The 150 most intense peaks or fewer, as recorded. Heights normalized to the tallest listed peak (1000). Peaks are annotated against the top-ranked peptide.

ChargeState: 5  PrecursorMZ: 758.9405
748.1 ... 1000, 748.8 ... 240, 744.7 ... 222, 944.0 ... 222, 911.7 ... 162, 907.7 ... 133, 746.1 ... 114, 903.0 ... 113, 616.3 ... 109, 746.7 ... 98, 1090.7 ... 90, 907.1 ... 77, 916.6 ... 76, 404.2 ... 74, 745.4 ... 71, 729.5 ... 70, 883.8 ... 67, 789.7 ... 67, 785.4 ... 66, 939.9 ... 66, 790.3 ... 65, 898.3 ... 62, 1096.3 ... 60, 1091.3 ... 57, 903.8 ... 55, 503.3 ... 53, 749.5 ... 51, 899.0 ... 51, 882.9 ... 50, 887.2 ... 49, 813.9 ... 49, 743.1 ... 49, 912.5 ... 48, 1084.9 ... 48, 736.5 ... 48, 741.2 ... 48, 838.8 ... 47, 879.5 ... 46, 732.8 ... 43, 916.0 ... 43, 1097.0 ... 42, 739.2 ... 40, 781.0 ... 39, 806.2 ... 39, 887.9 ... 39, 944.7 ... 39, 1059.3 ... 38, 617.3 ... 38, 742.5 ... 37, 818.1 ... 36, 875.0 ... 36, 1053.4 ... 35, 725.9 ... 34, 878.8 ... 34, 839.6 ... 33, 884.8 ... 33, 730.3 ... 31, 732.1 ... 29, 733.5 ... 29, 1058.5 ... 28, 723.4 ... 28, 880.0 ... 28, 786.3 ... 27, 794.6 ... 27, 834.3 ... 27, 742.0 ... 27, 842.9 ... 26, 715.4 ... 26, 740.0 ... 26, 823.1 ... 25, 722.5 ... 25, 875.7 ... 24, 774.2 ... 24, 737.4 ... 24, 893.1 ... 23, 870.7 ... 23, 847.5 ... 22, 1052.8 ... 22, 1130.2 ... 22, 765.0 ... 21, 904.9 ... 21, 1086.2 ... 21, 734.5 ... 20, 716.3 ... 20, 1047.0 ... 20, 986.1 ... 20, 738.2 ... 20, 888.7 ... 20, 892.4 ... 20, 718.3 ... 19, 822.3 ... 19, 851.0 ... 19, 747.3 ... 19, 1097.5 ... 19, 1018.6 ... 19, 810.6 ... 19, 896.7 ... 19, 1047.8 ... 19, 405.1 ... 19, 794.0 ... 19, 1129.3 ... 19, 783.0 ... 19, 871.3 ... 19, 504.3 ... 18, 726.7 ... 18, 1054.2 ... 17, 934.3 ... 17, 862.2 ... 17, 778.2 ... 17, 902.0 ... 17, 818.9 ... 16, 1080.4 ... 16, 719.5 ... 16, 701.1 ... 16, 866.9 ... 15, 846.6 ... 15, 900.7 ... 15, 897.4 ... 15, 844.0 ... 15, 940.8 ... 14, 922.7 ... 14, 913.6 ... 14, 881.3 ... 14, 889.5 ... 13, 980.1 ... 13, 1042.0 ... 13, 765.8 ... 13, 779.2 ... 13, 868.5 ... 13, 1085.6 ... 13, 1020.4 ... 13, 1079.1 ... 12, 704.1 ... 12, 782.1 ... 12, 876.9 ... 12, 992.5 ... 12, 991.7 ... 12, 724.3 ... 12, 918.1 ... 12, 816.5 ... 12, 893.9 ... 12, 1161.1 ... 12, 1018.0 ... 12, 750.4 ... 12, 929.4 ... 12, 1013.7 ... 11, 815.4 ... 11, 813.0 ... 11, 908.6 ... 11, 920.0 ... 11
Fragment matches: 404.2 y3+, 503.3 y4+, 616.3 y5+, 715.4 y6+, 405.1 y3+ iso1, 504.3 y4+ iso1, 617.3 y5+ iso1
Best match: QDGHLWCSTTSNYEQDQKYSFCTDHTVLVQTR (prob. 90%)
PTMs: none
Theoretical neutral mass: 3789.6788 Da
Mass error: -3.3 ppm
Explained intensity: 5%

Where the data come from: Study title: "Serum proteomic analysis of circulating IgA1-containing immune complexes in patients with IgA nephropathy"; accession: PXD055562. The sample comes from Homo sapiens. The proteins had been digested by trypsin. Data acquired on LTQ Orbitrap Velos. Fragment m/z values are accurate only to about 0.5.